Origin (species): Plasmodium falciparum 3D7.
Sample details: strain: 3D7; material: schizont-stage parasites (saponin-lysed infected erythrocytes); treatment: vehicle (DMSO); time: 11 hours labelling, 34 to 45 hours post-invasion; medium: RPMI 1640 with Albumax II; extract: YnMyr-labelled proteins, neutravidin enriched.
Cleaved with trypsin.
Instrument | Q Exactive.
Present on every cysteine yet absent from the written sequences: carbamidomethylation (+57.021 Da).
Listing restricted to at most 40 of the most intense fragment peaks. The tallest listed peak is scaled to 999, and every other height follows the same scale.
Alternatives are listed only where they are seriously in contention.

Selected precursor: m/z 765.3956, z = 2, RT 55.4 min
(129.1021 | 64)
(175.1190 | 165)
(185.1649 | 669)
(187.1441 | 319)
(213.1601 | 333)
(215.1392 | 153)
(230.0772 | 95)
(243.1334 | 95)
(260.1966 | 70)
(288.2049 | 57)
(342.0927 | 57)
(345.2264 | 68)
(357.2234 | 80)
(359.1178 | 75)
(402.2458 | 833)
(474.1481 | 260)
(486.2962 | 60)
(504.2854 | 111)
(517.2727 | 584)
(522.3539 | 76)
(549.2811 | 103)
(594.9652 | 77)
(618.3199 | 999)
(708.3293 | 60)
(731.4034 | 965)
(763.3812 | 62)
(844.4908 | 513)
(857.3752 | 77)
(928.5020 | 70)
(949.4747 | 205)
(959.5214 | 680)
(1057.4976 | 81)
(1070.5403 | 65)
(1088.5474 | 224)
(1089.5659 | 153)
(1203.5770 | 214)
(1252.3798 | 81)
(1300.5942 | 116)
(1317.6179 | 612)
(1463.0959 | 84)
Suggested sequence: IVNDEDLLTN[Deamidated]NLR [good]
PTMs: deamidation on N10
Molecular formula: C64H108N18O25
Monoisotopic mass: 1528.7733 Da
Precursor error: +2.2 ppm
Share of listed intensity explained: 82%
Cleavages seen: 11 of 12
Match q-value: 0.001
From protein: Phosphatidylserine decarboxylase proenzyme (Q9GPP8)
Residues: 270-282
Protein's organism: Plasmodium falciparum
Precursor neutral mass: 1528.777 Da
Order taken from the database: I1-V2
Matched peaks:
175.12 y1+
185.16 a2+
187.14 int. LT-CO
213.16 b2+
215.14 int. LT
230.08 int. ND
288.20 y2+
359.12 int. NDE
402.25 y3+
474.15 int. NDED
517.27 y4+
618.32 y5+
731.40 y6+
844.49 y7+
959.52 y8+
1070.54 y9-H2O+
1088.55 y9+
1203.58 y10+
1300.59 y11-NH3+
1317.62 y11+